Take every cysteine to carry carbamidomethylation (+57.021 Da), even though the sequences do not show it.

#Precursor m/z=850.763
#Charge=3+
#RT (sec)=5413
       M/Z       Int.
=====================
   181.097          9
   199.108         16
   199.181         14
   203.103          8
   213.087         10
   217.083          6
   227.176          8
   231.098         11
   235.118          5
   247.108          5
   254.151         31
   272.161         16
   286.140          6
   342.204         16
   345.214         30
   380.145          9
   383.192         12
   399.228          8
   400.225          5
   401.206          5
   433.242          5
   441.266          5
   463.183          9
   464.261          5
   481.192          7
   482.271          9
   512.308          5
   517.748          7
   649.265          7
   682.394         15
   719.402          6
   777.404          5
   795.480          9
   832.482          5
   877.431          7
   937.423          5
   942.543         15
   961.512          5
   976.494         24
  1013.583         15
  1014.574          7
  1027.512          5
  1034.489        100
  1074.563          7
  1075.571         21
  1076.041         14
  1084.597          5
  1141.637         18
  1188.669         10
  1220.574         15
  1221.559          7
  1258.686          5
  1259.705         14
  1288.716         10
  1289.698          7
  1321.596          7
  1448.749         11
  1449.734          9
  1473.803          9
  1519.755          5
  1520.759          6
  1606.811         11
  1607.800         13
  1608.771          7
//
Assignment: GITEPTPTFSACFGAAFLSLHPTK
Probability correct: 0.99
Chemical formula: C117H176N28O34S
Intensity explained: 36%
Backbone bonds with an ion: 16 of 23
Observed mass: 2549.267 Da
Stretches of unproven order: G1-T3, P5-T6, P7-T8, S19-L20, P22-K24
Assigned peaks: 254.151 (b3-18) | 272.161 (b3) | 345.214 (y3) | 383.192 (b4-18) | 401.206 (b4) | 464.261 (y4-18) | 482.271 (y4) | 682.394 (y6) | 795.480 (y7) | 877.431 (y16^2+) | 942.543 (y8) | 976.494 (y18^2+) | 1013.583 (y9) | 1084.597 (y10) | 1141.637 (y11) | 1288.716 (y12) | 1448.749 (y13) | 1519.755 (y14) | 1520.759 (y14 isotope) | 1606.811 (y15)

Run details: The study compares short-read, long-read and hybrid metagenomic assemblies for gene and protein prediction. For one human fecal sample from a healthy volunteer, metatranscriptomic and metaproteomic data were used to check the metagenome-based protein predictions. The single metaproteomic run is searched against the predicted protein databases. Sample details: organism: human gut metagenome; material: feces; clinical group: healthy; extract: protein fraction from sequential DNA/RNA/protein extraction, in-gel tryptic digest. Proteolysis was carried out with trypsin. Run on Q Exactive HF.